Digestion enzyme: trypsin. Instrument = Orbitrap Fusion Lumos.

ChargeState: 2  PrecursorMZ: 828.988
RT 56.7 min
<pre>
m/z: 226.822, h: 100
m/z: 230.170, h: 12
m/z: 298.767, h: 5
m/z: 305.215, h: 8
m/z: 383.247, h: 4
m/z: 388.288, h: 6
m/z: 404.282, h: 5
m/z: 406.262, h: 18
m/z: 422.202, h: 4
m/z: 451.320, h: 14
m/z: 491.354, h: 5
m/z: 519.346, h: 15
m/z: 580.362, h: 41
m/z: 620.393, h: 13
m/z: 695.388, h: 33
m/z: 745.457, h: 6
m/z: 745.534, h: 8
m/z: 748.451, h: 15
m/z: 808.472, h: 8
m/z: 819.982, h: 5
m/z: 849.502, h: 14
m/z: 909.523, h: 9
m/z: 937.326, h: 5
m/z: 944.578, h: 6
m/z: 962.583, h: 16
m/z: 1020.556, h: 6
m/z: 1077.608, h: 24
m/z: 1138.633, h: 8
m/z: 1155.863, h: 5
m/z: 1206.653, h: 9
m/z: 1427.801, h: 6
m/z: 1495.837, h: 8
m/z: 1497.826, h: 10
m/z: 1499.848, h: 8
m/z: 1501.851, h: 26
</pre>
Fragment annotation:
m/z 451.320: y1 +K[TMTpro]
m/z 580.362: y2 +E
m/z 695.388: y3 +N[Deamidated]
m/z 808.472: y4 +L
m/z 909.523: y5 +T
m/z 1138.633: y7 +TQ
m/z 406.262: b1 +[TMTpro]-T
m/z 519.346: b2 +L
m/z 620.393: b3 +T
m/z 748.451: b4 +Q
m/z 849.502: b5 +T
m/z 962.583: b6 +L
m/z 1077.608: b7 +N[Deamidated]
m/z 1206.653: b8 +E
m/z 1020.556: y6-NH3
m/z 944.578: b6-H2O
m/z 491.354: a2
m/z 819.982: parent-H2O++
m/z 305.215: intact tag
Putative IDs:
  [TMTpro]-TLTQTLN[Deamidated]EK[TMTpro] (confidence 0.99)
Formula: C60[13C]14H127N13[15N]4O24; Explained intensity: 55%; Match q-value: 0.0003; Observed mass: 1655.961 Da; Order taken from the database: none